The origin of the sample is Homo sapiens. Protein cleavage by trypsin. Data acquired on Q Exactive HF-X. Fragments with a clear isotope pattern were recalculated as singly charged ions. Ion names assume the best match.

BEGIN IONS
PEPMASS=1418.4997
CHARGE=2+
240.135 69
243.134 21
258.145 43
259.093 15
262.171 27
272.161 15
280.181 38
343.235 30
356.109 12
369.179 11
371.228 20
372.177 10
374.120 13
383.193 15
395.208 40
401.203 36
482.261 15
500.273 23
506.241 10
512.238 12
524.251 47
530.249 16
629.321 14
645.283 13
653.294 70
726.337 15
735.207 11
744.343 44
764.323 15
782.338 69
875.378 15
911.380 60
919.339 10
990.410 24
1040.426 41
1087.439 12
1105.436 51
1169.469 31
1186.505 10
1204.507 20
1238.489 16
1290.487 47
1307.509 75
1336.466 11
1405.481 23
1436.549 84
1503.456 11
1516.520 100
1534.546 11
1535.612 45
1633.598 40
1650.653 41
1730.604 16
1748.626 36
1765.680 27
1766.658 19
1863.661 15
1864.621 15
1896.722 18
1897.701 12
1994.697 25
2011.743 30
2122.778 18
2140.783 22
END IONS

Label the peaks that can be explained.
280.181 y_2, 395.208 y_3, 524.251 y_4, 653.294 y_5, 782.338 y_6, 911.380 y_7, 1040.426 y_8, 1169.469 y_9, 1336.466 y_10, 1503.456 y_11, 258.145 b_3, 371.228 b_4, 500.273 b_5, 629.321 b_6, 744.343 b_7, 875.378 b_8, 990.410 b_9, 1105.436 b_10, 1204.507 b_11, 262.171 y_2-18, 506.241 y_4-18, 764.323 y_6-18, 1238.489 y_10-98, 1405.481 y_11-98, 1633.598 y_13-98, 1748.626 y_14-98, 1863.661 y_15-98, 1994.697 y_16-98, 240.135 b_3-18, 482.261 b_5-18, 726.337 b_7-18, 1186.505 b_11-18, 343.235 a_4, 243.134 internal LE, 259.093 internal EE, 272.161 internal SAL, 356.109 internal EED-18, 372.177 internal LEE, 374.120 internal EED, 401.203 internal SALE

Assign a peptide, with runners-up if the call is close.
VSALEEDMDDVES[Phospho]S[Phospho]EEEEEEDEK[Label:2H(4)]
Confidence in the match: confident, 99%
Lower-ranked matches: none close

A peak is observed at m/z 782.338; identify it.
It is y_6 at m/z 782.338: the last 6 residues (EEEDEK), charge 1+.

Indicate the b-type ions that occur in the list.
b3, b4, b5, b6, b7, b8, b9, b10 and b11.

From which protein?
Pre-mRNA-splicing factor 38A (PRPF38A, Q8NAV1), residues 181 to 203.